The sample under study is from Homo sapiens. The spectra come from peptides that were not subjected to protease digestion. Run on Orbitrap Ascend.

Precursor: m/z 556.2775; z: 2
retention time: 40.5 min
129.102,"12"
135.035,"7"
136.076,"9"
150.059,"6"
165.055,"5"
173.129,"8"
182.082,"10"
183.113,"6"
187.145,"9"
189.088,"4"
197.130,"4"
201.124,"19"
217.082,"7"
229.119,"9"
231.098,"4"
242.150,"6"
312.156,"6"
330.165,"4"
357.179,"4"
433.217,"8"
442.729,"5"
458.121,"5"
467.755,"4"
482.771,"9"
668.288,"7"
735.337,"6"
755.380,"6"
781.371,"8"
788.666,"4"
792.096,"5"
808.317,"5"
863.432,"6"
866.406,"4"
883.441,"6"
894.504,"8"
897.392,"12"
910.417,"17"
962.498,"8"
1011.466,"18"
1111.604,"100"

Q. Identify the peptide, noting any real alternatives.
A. VEQSYQKVM
Reliability: 0.99

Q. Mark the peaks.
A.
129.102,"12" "unassigned"
135.035,"7" "unassigned"
136.076,"9" "imm(Y)"
150.059,"6" "y1"
165.055,"5" "unassigned"
173.129,"8" "unassigned"
182.082,"10" "unassigned"
183.113,"6" "unassigned"
187.145,"9" "unassigned"
189.088,"4" "unassigned"
197.130,"4" "unassigned"
201.124,"19" "a2"
217.082,"7" "unassigned"
229.119,"9" "b2"
231.098,"4" "unassigned"
242.150,"6" "unassigned"
312.156,"6" "unassigned"
330.165,"4" "unassigned"
357.179,"4" "b3"
433.217,"8" "y7-H2O(2+)"
442.729,"5" "unassigned"
458.121,"5" "unassigned"
467.755,"4" "unassigned"
482.771,"9" "unassigned"
668.288,"7" "unassigned"
735.337,"6" "b6"
755.380,"6" "y6"
781.371,"8" "unassigned"
788.666,"4" "unassigned"
792.096,"5" "unassigned"
808.317,"5" "unassigned"
863.432,"6" "b7"
866.406,"4" "y7-NH3"
883.441,"6" "y7"
894.504,"8" "unassigned"
897.392,"12" "unassigned"
910.417,"17" "unassigned"
962.498,"8" "b8"
1011.466,"18" "unassigned"
1111.604,"100" "unassigned"

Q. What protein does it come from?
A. Microtubule-actin cross-linking factor 1, isoforms 1/2/3/4/5 (MACF1, Q9UPN3), residues 936 to 944.

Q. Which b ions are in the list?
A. b2, b3, b6, b7 and b8.

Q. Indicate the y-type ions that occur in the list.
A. y1, y6 and y7.

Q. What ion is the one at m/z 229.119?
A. m/z 229.119 = b2; the first 2 residues (VE), charge 1+.